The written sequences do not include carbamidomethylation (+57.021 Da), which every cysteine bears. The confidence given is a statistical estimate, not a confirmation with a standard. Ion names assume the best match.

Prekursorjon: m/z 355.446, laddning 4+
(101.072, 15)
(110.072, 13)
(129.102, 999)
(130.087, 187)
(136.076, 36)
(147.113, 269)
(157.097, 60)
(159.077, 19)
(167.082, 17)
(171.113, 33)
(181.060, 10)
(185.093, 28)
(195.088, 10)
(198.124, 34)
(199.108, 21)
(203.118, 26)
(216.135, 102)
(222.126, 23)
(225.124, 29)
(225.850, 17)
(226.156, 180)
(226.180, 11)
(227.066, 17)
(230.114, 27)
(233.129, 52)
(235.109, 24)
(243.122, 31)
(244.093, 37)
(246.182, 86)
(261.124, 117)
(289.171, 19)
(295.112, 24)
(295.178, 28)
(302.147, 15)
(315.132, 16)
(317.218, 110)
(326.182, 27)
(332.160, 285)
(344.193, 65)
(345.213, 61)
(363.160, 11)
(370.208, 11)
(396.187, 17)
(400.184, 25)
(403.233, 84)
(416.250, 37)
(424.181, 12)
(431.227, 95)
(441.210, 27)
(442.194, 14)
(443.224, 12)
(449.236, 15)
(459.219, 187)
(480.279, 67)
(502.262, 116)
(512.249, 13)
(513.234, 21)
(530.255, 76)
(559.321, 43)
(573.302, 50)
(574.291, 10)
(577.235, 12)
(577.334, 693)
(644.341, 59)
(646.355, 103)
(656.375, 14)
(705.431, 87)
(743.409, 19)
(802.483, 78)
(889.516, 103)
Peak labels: imm Q 101.072; y1-H2O 129.102; y1-NH3 130.087; imm Y 136.076; y1 147.113; internal-SP-CO 157.097; internal-AS 159.077; internal-SP-H2O 167.082; internal-AV 171.113; internal-SP 185.093; b2-H2O 198.124; b2-NH3 199.108; b2 216.135; internal-PK 226.156; b4++ 230.114; internal-PY-CO 233.129; internal-YA 235.109; internal-QD 244.093; y2 246.182; internal-PY 261.124; y5++ 289.171; internal-QDA 315.132; y3 317.218; b3-H2O 326.182; internal-PYA 332.160; b3 344.193; a4 431.227; b4-H2O 441.210; b4-NH3 442.194; internal-KQDA 443.224; b4 459.219; y4 480.279; a5 502.262; b5-H2O 512.249; b5-NH3 513.234; b5 530.255; y5 577.334; internal-PKPYAV 656.375; y6 705.431; y7 802.483; y8 889.516
Potential peptides:
1. SKQDASPKPYAVK, probability 0.99
Explained intensity: 84%
Backbone bonds with an ion: 11 of 12
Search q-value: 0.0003
Observed mass: 1417.755 Da
Residues the ladder does not order: S1-K2

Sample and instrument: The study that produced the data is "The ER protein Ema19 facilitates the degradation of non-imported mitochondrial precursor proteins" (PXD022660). Organisms in this study: Chlamydomonas reinhardtii and Saccharomyces cerevisiae. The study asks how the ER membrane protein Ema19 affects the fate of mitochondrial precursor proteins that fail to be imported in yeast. Proteins were cut into peptides with trypsin. For these measurements the instrument was Q Exactive HF. Processing: isotope clusters collapsed and converted to charge 1; other peaks left as measured.